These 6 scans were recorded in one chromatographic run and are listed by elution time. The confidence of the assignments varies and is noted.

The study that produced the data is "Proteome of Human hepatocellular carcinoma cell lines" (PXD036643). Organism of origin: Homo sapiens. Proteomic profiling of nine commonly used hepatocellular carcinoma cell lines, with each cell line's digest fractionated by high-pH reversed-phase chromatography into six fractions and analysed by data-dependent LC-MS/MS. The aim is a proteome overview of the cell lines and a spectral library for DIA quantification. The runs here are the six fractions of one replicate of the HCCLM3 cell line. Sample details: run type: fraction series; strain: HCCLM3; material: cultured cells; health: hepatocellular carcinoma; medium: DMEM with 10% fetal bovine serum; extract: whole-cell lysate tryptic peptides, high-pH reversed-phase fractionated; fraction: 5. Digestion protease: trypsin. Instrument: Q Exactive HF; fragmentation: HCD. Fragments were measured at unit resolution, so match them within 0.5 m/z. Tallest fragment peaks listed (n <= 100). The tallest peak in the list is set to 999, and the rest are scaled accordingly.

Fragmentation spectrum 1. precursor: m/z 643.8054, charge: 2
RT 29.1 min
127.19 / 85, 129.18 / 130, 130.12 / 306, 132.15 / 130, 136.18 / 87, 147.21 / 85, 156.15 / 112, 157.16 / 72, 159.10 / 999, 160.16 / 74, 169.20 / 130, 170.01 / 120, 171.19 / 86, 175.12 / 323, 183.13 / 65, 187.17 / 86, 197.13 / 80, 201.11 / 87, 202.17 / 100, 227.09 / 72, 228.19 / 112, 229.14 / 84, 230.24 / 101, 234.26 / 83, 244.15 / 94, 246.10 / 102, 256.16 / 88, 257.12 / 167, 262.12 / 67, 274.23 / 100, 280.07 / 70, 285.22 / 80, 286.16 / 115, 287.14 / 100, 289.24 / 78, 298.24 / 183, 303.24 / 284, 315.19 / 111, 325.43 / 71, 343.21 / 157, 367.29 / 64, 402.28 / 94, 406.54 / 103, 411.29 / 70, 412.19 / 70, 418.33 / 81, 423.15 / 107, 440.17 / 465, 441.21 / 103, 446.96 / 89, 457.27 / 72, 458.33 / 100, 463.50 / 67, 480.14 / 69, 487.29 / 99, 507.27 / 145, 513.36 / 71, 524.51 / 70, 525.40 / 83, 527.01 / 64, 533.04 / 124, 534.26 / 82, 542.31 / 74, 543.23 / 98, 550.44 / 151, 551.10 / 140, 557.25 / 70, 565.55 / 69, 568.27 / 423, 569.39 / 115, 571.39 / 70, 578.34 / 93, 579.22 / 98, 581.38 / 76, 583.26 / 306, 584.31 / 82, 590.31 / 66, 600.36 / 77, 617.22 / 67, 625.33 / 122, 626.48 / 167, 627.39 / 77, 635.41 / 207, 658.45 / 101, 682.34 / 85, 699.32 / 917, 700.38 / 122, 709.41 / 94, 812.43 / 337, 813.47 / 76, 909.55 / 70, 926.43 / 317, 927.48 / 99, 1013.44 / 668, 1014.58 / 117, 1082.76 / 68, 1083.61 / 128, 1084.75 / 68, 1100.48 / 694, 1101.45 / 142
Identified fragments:
175.12,y1+
246.10,a2+
256.16,b2-H2O+
274.23,b2+
285.22,y2-H2O+
286.16,y2-NH3+
303.24,y2+
343.21,b3-H2O+
423.15,y3-NH3+
440.17,y3+
441.21,y3+ iso1
457.27,b4-H2O+
507.27,y8++
568.27,y4+
569.39,y4+ iso1
699.32,y5+
700.38,y5+ iso1
812.43,y6+
813.47,y6+ iso1
926.43,y7+
927.48,y7+ iso1
1013.44,y8+
1014.58,y8+ iso1
1100.48,y9+
1101.45,y9+ iso1
Plausible peptides:
1. WSSNLMQHQR	0.99
Modified residues: none; Elemental formula: C54H83N19O16S; Error: -1.8 ppm; Bonds covered: 9 of 9; Termini: one end was not made by the enzyme

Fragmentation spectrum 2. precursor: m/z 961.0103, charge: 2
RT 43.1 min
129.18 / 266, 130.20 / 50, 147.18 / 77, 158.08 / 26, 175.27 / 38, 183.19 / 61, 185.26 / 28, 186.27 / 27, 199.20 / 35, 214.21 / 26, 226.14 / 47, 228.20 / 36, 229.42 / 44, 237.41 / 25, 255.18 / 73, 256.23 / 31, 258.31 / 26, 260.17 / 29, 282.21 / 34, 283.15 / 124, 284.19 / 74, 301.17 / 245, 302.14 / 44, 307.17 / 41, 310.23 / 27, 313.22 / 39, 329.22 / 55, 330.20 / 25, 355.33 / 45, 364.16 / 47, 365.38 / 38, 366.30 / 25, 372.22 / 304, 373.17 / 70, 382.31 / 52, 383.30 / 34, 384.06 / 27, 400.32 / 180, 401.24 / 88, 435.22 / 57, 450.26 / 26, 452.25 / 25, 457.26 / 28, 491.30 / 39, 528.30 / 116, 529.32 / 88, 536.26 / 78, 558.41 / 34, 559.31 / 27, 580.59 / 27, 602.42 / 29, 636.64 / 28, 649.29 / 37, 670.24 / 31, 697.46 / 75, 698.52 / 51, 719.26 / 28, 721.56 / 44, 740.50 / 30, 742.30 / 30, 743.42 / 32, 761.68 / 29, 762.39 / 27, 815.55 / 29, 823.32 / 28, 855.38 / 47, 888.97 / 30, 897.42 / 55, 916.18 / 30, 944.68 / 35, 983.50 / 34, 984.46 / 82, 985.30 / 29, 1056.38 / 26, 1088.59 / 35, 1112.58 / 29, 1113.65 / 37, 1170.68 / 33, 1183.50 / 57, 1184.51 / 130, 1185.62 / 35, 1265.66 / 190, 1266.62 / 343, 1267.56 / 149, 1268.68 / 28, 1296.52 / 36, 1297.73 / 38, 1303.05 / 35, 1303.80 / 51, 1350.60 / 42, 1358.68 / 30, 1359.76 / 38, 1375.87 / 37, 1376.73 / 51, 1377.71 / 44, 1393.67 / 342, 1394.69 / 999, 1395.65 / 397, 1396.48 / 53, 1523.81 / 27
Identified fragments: none
Plausible peptides: no reliable match

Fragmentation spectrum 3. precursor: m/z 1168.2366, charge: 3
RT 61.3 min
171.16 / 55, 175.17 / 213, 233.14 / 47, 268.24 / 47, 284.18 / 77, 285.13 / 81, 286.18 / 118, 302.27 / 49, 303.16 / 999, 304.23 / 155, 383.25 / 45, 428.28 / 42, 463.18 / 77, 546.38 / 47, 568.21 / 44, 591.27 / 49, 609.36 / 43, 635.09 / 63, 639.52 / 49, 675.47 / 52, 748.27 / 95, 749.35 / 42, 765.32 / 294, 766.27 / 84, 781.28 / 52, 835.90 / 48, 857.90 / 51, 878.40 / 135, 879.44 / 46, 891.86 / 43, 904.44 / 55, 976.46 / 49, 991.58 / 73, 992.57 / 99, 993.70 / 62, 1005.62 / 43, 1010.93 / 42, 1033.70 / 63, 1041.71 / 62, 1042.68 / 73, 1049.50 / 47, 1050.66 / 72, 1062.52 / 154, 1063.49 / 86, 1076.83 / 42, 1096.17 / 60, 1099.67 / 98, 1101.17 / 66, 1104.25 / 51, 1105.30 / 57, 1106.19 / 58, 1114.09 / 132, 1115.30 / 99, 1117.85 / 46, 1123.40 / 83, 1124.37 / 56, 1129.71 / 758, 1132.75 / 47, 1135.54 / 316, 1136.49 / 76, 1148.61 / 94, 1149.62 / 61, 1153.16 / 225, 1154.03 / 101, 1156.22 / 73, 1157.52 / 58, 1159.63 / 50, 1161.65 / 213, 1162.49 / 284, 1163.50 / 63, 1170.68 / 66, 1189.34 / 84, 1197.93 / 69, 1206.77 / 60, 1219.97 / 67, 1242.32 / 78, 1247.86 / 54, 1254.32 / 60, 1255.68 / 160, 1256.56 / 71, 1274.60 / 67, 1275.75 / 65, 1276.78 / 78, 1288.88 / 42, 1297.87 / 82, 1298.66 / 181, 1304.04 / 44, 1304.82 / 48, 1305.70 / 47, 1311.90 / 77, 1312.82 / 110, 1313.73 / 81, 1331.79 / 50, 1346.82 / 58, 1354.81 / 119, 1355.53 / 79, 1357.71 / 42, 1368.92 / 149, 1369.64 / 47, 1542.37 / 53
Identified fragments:
175.17,y1+
284.18,b3-H2O+
285.13,y2-H2O+
286.18,y2-NH3+
303.16,y2+
748.27,y6-NH3+
749.35,y6-NH3+ iso1
765.32,y6+
766.27,y6+ iso1
878.40,y7+
879.44,y7+ iso1
991.58,y8+
1062.52,y9+
1063.49,y9+ iso1
1129.71,y31+++
1161.65,y10+
1274.60,y11+
1275.75,y11+ iso1
1369.64,b26++
Plausible peptides:
1. DSVTCPTCQGTGRIPRGQENQLVALIPYSDQR	0.90
Modified residues: none; Elemental formula: C146H240N46O50S2; Error: -6.1 ppm; Bonds covered: 9 of 31

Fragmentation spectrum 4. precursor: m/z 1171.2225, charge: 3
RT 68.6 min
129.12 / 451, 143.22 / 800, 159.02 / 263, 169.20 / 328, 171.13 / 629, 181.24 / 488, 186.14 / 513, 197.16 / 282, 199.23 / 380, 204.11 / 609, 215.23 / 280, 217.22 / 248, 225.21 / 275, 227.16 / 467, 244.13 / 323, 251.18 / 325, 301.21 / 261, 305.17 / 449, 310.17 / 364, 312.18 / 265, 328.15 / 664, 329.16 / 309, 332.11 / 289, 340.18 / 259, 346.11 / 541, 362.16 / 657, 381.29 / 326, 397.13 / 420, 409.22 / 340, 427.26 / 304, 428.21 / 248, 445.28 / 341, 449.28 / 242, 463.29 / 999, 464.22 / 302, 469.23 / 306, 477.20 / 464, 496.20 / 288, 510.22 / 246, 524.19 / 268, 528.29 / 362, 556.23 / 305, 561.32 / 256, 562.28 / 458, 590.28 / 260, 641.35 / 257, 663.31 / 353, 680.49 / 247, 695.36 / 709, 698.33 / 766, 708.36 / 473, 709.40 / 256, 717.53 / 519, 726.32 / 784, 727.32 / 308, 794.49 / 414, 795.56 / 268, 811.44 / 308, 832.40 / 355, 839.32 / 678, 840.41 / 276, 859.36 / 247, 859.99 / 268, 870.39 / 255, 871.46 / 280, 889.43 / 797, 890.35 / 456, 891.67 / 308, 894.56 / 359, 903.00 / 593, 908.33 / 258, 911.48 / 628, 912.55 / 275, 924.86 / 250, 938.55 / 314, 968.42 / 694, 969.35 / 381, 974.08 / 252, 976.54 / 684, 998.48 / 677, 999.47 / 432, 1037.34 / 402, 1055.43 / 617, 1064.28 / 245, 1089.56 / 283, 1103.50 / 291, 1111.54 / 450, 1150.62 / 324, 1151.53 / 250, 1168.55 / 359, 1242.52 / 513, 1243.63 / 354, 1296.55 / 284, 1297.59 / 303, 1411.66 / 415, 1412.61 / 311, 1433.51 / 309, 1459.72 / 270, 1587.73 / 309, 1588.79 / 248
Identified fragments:
129.12,y1-H2O+
171.13,b2+
186.14,y2-H2O+
204.11,y2+
305.17,y3+
332.11,y7++
362.16,y4+
463.29,y5+
464.22,y5+ iso1
528.29,b10++
561.32,a6+
562.28,y6+
663.31,y7+
726.32,b7+
727.32,b7+ iso1
794.49,y15++
839.32,b8+
840.41,b8+ iso1
911.48,y9+
912.55,y9+ iso1
968.42,b9+
969.35,b9+ iso1
998.48,y10+
999.47,y10+ iso1
1055.43,b10+
1111.54,y11+
1168.55,b11+
1242.52,y12+
1243.63,y12+ iso1
1296.55,b12+
1411.66,b13+
1412.61,b13+ iso1
1587.73,y15+
1588.79,y15+ iso1
Plausible peptides:
1. GISEDSHLESLQDVGQSAAPTFMISPETVTGTGK with a sodium ion in place of a proton (+21.982 Da); the site is not settled	0.90

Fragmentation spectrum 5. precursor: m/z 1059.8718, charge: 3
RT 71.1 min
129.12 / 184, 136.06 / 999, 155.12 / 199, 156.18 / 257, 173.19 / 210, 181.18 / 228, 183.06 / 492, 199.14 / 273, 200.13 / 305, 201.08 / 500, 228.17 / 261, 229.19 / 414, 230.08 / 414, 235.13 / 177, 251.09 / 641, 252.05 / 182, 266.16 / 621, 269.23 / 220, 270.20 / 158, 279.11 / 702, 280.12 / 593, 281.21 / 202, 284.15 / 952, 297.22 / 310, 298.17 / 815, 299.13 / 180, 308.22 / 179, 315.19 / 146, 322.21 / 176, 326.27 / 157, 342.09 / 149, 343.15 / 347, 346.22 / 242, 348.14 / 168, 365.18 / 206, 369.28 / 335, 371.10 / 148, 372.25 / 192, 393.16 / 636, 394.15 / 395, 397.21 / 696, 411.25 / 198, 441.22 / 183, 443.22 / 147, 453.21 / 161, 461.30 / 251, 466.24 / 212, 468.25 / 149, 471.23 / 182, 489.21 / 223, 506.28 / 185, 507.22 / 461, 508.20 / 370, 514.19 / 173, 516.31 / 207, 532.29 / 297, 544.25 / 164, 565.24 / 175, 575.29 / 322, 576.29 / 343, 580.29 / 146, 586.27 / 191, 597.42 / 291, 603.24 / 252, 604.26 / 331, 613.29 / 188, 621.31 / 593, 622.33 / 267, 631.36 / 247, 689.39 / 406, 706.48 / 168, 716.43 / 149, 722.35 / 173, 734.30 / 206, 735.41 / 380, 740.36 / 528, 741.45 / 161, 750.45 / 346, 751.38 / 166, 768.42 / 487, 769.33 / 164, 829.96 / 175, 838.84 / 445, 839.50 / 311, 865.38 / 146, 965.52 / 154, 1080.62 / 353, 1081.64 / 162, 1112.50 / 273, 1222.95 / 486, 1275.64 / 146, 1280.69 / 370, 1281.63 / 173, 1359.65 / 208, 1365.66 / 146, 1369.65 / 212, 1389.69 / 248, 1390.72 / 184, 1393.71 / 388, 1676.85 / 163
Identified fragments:
129.12,y1-H2O+
136.06,imm Y
199.14,y3++
201.08,a2+
229.19,b2+
266.16,y2-H2O+
284.15,y2+
397.21,y3+
468.25,y4+
489.21,b4-NH3+ or y14-H2O+++
506.28,b4+
580.29,y5-NH3+
597.42,y5+
603.24,b5-H2O+
621.31,b5+
622.33,b5+ iso1
716.43,b6-H2O+ or y20+++
734.30,b6+
838.84,y16++
1112.50,y10+
1222.95,y23++
1369.65,y13+
1393.71,y26++
1676.85,y16+
Plausible peptides:
1. LDYNN[+0.9840]IPTVVFSHPPIGTVGLTEDEAIHK	0.50
2. LDYN[+0.9840]NIPTVVFSHPPIGTVGLTEDEAIHK	0.45

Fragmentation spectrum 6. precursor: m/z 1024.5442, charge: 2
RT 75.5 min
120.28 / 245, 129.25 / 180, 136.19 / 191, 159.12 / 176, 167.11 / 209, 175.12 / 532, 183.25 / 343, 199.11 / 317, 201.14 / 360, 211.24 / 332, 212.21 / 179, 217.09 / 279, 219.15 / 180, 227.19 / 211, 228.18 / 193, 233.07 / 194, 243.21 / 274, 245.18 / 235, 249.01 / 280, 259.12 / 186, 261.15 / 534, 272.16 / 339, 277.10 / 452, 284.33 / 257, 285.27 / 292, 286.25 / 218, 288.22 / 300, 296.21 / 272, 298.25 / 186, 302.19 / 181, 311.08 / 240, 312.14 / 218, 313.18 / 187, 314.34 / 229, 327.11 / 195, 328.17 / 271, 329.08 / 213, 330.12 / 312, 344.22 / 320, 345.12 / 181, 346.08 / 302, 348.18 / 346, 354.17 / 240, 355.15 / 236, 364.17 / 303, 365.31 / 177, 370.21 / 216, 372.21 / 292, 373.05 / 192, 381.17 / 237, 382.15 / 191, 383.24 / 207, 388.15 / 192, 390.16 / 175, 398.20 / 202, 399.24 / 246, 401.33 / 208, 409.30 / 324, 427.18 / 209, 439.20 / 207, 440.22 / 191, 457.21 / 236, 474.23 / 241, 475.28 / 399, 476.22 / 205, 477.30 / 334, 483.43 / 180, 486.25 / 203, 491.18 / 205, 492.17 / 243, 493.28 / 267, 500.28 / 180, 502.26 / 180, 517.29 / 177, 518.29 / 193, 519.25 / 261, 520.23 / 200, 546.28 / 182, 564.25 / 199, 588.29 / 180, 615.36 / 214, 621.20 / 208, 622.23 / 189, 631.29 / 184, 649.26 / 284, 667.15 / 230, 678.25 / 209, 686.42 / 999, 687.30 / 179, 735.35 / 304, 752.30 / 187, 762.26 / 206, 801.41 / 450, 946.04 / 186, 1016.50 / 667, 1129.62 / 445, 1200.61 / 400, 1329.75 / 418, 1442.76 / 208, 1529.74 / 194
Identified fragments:
175.12,y1+
249.01,a2+
259.12,b2-H2O+
277.10,b2+
288.22,y2+
346.08,b3-H2O+
364.17,b3+
383.24,y3-H2O+
401.33,y3+
493.28,b4+
500.28,y4+
588.29,b5-H2O+
686.42,y6+
687.30,y6+ iso1
801.41,y7+
1016.50,y9+
1129.62,y10+
1200.61,y11+
1329.75,y12+
1442.76,y13+
Plausible peptides:
1. FESEILEAISQN[+0.9840]SVVIIR	0.98
Modified residues: deamidation on N12; Elemental formula: C91H150N22O31; Error: -4.8 ppm; Bonds covered: 14 of 17